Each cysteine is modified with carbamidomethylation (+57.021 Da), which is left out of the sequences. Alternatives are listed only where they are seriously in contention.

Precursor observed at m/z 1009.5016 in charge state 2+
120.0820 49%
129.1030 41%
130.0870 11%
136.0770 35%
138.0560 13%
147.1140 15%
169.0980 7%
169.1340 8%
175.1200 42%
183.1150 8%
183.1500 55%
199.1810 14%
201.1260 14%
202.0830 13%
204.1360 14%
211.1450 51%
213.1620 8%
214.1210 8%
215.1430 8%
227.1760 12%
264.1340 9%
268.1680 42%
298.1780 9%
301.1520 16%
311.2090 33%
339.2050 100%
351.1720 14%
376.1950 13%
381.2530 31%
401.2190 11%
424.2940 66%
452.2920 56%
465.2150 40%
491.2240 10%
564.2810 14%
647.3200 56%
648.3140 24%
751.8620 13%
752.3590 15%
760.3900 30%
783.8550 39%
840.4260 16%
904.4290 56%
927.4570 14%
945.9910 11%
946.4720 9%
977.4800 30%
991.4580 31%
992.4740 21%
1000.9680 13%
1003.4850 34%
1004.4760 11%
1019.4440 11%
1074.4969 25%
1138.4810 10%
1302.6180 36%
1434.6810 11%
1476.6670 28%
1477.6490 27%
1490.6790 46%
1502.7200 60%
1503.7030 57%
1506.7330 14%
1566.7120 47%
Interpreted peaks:
147.1140 → y_1
204.1360 → y_2
351.1720 → y_3
465.2150 → y_4
564.2810 → y_5
904.4290 → y_8
991.4580 → y_9
1138.4810 → y_10
1566.7120 → y_14
783.8550 → y_14²⁺
211.1450 → b_2
381.2530 → b_4
452.2920 → b_5
129.1030 → y_1-H2O
130.0870 → y_1-NH3
401.2190 → y_4-CH4SO
840.4260 → y_8-CH4SO
927.4570 → y_9-CH4SO
1074.4969 → y_10-CH4SO
751.8620 → y_14-CH4SO²⁺
183.1500 → a_2
424.2940 → a_5
268.1680 → int. PLG
298.1780 → int. PSL
339.2050 → int. PLGA
752.3590 → y_14-CH4SO²⁺ iso1
Candidates, best first:
1) LPLGAPSLMM[Oxidation]SPQDVNM[Oxidation]GK (70%)
2) LPLGAPSLM[Oxidation]MSPQDVNM[Oxidation]GK (30%)

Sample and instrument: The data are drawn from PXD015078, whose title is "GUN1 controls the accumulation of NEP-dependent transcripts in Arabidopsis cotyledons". Species of origin: Arabidopsis thaliana. Recorded for this sample: strain: Col-0; genotype: wild type; material: seedlings (cotyledons); treatment: lincomycin; time: 6 days after sowing; extract: soluble protein fraction. Proteolysis was carried out with trypsin. Acquisition instrument: Q Exactive.